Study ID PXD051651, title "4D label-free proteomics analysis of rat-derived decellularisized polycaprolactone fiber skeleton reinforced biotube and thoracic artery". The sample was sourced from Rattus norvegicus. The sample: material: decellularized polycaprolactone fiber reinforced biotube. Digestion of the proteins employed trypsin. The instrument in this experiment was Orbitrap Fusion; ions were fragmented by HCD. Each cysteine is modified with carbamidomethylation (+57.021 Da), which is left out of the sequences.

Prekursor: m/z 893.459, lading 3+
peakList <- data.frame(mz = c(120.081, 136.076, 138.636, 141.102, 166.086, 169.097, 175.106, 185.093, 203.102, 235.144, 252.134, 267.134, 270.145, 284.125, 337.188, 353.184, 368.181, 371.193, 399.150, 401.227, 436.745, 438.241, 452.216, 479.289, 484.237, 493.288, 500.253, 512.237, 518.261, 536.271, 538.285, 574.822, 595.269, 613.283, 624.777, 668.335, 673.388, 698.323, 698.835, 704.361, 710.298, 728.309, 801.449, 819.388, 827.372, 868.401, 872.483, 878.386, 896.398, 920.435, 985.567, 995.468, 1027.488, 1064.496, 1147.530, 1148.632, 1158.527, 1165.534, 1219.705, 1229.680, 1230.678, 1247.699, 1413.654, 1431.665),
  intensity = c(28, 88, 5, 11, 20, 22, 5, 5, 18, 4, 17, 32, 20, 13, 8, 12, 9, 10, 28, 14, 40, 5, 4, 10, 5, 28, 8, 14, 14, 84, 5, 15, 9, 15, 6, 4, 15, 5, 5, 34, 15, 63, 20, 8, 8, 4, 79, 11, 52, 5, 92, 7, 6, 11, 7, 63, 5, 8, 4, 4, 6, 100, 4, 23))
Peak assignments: 166.086 [y1]; 267.134 [y2]; 368.181 [y3]; 536.271 [y5]; 704.361 [y7]; 819.388 [y8]; 920.435 [y9]; 1431.665 [y14]; 673.388 [b7]; 801.449 [b8]; 401.227 [b8 2+]; 872.483 [b9]; 436.745 [b9 2+]; 985.567 [b10]; 493.288 [b10 2+]; 1148.632 [b11]; 574.822 [b11 2+]; 1247.699 [b12]; 518.261 [y5-H2O]; 1413.654 [y14-H2O]; 169.097 [b2-NH3]; 235.144 [b5-H2O 2+]; 1229.680 [b12-H2O]; 1230.678 [b12-NH3]; 1219.705 [a12]; 175.106 [TT-CO internal]; 185.093 [TT-H2O internal]; 203.102 [TT internal]; 252.134 [PAT-H2O internal]; 270.145 [PAT internal]; 284.125 [PAD internal]; 337.188 [PAPA internal]; 371.193 [PATT internal]; 399.150 [PADD internal]; 512.237 [PADDL internal]; 613.283 [PADDLT internal]; 120.081 [immonium F]; 136.076 [immonium Y]
ID: KGSITSVQAIYVPADDLTDPAPATTF - 0.99
Molecular formula: C120H188N28O41 | Explained intensity: 78% | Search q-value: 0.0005 | Neutral mass: 2677.355 Da | Peptide ends: one end was not made by the enzyme | Residues whose order the peaks leave open: K1-V7, P13-L17, P20-A21, P22-A23